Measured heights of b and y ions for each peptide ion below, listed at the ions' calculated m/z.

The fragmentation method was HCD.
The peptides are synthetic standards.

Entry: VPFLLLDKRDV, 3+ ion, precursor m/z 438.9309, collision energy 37
197.128 : 3 b2
259.158 : 2 y4 2+
316.672 : 2 y5 2+
373.214 : 8 y6 2+
389.214 : 10 y3
429.756 : 13 y7 2+
486.298 : 7 y8 2+
517.309 : 100 y4
559.832 : 5 y9 2+
632.336 : 36 y5
745.420 : 37 y6
858.504 : 40 y7
971.588 : 20 y8
1118.657 : 9 y9

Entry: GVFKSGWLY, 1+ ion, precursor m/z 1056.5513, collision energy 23
304.166 : 4 b3
432.261 : 9 b4
519.293 : 11 b5
576.314 : 9 b6
625.298 : 3 y5
753.393 : 12 y6
762.393 : 54 b7
875.477 : 100 b8
900.461 : 13 y7

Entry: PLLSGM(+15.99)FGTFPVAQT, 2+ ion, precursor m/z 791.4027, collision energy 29
120.066 : 6 y1
211.144 : 23 b2
248.124 : 55 y2
319.161 : 27 y3
324.228 : 14 b3
411.260 : 8 b4
418.230 : 2 y4
468.282 : 4 b5
515.282 : 91 y5
615.317 : 18 b6
662.351 : 12 y6
762.385 : 17 b7
763.398 : 4 y7
819.407 : 9 b8
820.420 : 3 y8
920.455 : 33 b9
967.488 : 4 y9
1067.523 : 100 b10
1164.576 : 4 b11
1263.644 : 33 b12
1334.681 : 18 b13

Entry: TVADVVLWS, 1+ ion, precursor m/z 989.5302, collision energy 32
201.123 : 45 b2
272.160 : 12 b3
292.129 : 15 y2
387.187 : 100 b4
405.213 : 1 y3
486.256 : 98 b5
585.324 : 38 b6
698.408 : 8 b7
884.488 : 6 b8

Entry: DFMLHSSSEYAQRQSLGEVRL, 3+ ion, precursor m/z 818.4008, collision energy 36
132.102 : 3 y1
263.103 : 87 b2
288.203 : 3 y2
387.271 : 33 y3
394.143 : 35 b3
507.227 : 3 b4
529.309 : 2 y9 2+
573.336 : 7 y5
628.857 : 3 y11 2+
686.420 : 3 y6
710.389 : 17 y12 2+
773.452 : 7 y7
774.910 : 3 y13 2+
818.426 : 56 y14 2+
861.942 : 31 y15 2+
901.510 : 6 y8
905.458 : 100 y16 2+
973.988 : 76 y17 2+
1030.530 : 20 y18 2+
1096.050 : 5 y19 2+